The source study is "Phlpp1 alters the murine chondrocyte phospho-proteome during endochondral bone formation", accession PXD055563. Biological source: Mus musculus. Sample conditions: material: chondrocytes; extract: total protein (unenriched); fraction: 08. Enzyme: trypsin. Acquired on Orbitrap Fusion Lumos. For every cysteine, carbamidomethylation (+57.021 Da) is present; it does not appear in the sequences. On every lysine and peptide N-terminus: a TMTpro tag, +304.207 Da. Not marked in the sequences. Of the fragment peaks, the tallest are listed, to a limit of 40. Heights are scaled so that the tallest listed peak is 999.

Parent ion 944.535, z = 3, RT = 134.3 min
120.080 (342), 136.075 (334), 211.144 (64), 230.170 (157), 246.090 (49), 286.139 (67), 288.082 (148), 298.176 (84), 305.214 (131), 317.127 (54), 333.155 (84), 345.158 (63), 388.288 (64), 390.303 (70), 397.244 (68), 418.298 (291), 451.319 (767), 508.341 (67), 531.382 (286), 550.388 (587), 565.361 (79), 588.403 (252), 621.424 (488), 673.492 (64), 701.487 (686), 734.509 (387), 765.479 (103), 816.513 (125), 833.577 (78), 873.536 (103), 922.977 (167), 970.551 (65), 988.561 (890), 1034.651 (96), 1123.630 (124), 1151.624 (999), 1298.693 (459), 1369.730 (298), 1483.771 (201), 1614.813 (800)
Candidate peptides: {"IIGIN(deam)GDYFANMVVDAVLAVK": "99%"}
Modifications: deamidation on N5 | Molecular formula: C118[13C]14H213N25[15N]4O36S | Share of listed intensity explained: 91% | Bond coverage: 17 of 20 | Protein match: T-complex protein 1 subunit alpha (Tcp1, P11983) | Protein's organism: Mus musculus | Neutral mass: 2830.583 Da
What each peak is:
120.080 342 imm F
136.075 334 imm Y
211.144 64 none
230.170 157 none
246.090 49 internal NM
286.139 67 internal GIN(deam)
288.082 148 internal N(deam)GD
298.176 84 none
305.214 131 tag ion
317.127 54 internal ANM
333.155 84 internal FAN
345.158 63 internal NMV
388.288 64 none
390.303 70 a_1
397.244 68 none
418.298 291 b_1
451.319 767 y_1
508.341 67 none
531.382 286 b_2
550.388 587 y_2
565.361 79 none
588.403 252 b_3
621.424 488 y_3
673.492 64 a_4
701.487 686 b_4
734.509 387 y_4
765.479 103 none
816.513 125 b_5
833.577 78 y_5
873.536 103 b_6
922.977 167 none
970.551 65 b_7-H2O
988.561 890 b_7
1034.651 96 none
1123.630 124 a_8
1151.624 999 b_8
1298.693 459 b_9
1369.730 298 b_10
1483.771 201 b_11
1614.813 800 b_12